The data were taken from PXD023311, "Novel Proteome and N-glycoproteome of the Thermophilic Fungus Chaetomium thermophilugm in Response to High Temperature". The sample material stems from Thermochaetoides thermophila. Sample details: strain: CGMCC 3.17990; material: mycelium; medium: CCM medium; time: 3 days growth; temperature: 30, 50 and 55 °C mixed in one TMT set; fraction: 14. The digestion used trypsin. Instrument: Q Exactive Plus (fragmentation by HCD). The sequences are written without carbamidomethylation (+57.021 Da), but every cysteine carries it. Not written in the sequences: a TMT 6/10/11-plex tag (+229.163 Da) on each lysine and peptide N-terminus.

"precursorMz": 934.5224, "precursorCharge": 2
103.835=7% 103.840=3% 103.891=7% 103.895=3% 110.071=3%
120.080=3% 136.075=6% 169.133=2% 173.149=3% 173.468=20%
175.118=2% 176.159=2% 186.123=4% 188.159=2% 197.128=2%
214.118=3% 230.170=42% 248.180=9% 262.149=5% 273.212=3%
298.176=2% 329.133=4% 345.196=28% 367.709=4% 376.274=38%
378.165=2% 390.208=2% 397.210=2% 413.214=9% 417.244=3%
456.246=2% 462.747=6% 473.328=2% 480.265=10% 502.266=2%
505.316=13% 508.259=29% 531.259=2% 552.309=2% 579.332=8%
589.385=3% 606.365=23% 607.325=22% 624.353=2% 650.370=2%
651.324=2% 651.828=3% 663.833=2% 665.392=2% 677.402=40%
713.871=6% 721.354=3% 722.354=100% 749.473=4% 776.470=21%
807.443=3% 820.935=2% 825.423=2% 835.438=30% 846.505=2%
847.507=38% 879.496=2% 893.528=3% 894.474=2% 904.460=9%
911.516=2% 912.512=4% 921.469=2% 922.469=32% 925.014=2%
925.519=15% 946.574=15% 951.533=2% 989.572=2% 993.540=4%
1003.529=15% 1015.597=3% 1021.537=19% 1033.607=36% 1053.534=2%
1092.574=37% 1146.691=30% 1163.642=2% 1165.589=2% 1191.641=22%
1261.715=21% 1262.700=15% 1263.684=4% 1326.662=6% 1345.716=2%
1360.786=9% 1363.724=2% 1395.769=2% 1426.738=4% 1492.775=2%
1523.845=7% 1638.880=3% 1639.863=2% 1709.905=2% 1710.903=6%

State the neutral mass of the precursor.
In daltons, 1867.030, from (m/z − 1.00728) × 2.

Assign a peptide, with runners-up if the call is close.
DYVDISVAVATEK, probability 0.99

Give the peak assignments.
| m/z | ion |
|---|---|
| 376.274 | y1 |
| 505.316 | y2 |
| 606.365 | y3 |
| 677.402 | y4 |
| 776.470 | y5 |
| 847.507 | y6 |
| 946.574 | y7 |
| 1033.607 | y8 |
| 1146.691 | y9 |
| 1261.715 | y10 |
| 1360.786 | y11 |
| 1523.845 | y12 |
| 345.196 | b1 |
| 508.259 | b2 |
| 607.325 | b3 |
| 722.354 | b4 |
| 835.438 | b5 |
| 922.469 | b6 |
| 1021.537 | b7 |
| 1092.574 | b8 |
| 1191.641 | b9 |
| 1363.724 | b11 |
| 1492.775 | b12 |
| 1015.597 | y8-H2O |
| 904.460 | b6-H2O |
| 1003.529 | b7-H2O |
| 1345.716 | b11-H2O |
| 480.265 | a2 |
| 579.332 | a3 |
| 807.443 | a5 |
| 894.474 | a6 |
| 993.540 | a7 |
| 1163.642 | a9 |
| 925.519 | p-H2O^2+ |
| 378.165 | internal-YVD |
| 136.075 | Imm-Y |
| 230.170 | intact tag |

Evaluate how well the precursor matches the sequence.
The deviation from the calculated m/z of 934.5245 is -2.2 ppm.